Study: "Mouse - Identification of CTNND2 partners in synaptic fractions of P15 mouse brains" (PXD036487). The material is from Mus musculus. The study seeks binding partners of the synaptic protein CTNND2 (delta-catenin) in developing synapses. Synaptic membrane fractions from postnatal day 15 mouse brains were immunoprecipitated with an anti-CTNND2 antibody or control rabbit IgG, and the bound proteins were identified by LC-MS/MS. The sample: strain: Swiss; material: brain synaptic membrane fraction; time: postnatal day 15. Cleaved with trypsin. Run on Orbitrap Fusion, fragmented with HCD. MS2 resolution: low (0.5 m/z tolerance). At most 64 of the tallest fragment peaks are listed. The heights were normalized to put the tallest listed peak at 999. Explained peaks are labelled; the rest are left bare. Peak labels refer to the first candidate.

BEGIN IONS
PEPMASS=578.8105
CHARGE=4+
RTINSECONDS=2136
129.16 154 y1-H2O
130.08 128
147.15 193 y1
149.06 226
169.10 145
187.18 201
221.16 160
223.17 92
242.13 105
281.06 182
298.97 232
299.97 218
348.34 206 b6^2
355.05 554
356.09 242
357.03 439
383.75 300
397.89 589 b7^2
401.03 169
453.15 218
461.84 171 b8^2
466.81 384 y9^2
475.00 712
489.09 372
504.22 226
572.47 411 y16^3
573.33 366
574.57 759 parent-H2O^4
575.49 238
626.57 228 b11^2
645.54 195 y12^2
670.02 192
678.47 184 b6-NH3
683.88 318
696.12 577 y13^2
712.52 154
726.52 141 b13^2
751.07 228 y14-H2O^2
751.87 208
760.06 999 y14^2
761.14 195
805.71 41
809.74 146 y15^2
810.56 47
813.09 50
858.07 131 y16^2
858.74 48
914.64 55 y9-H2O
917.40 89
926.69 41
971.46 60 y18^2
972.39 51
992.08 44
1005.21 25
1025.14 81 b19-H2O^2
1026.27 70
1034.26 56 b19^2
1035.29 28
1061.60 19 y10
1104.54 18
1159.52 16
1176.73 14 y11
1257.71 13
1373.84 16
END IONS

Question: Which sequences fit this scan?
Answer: SRKPEPVQTLDEARDGISSVK - 99%